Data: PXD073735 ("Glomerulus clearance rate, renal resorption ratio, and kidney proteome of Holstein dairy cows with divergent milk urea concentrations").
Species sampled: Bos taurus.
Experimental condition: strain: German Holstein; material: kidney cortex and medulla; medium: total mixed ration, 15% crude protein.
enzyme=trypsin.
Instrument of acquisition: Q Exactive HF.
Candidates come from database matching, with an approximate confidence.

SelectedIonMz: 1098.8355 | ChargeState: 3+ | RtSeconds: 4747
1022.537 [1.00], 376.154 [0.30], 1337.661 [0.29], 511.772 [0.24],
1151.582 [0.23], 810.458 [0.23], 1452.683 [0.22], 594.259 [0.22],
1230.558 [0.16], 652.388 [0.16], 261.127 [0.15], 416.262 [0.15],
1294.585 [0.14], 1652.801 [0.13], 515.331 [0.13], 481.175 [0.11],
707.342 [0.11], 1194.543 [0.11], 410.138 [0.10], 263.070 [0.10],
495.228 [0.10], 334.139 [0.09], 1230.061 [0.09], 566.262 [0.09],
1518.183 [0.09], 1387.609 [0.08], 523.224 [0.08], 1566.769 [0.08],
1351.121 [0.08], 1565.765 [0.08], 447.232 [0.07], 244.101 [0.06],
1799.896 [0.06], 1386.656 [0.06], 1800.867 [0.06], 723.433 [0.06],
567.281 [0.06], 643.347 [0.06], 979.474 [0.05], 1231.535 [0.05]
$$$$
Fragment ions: 416.26 (y3), 515.33 (y4), 652.39 (y5), 723.43 (y6), 810.46 (y7), 1022.54 (y9), 511.77 (y9^2+), 1151.58 (y10), 1337.66 (y11), 1452.68 (y12), 1565.77 (y13), 1652.80 (y14), 979.47 (y17^2+), 1194.54 (y21^2+), 1230.06 (y22^2+), 1294.59 (y23^2+), 1351.12 (y24^2+), 261.13 (b2), 376.15 (b3), 523.22 (b4), 594.26 (b5), 707.34 (b6), 643.35 (b6-CH4SO), 495.23 (a4), 566.26 (a5), 263.07 (internal M[Oxidation]D), 334.14 (internal DFA), 410.14 (internal M[Oxidation]DF), 481.18 (internal M[Oxidation]DFA), 1230.56 (y22^2+ isotope), 1566.77 (y13 isotope)
First choice: LM[Oxidation]DFAIEAGDEEGTFSLDWEPDSAHVQLR - firm
Formula: C144H212N36O51S | Error: +0.7 ppm | Explained intensity: 90% | Backbone bonds with an ion: 19 of 28 | Protein match: Cadherin-16 (CDH16, Q5E9G7) | Location: 485-513 | Taxon: Bos taurus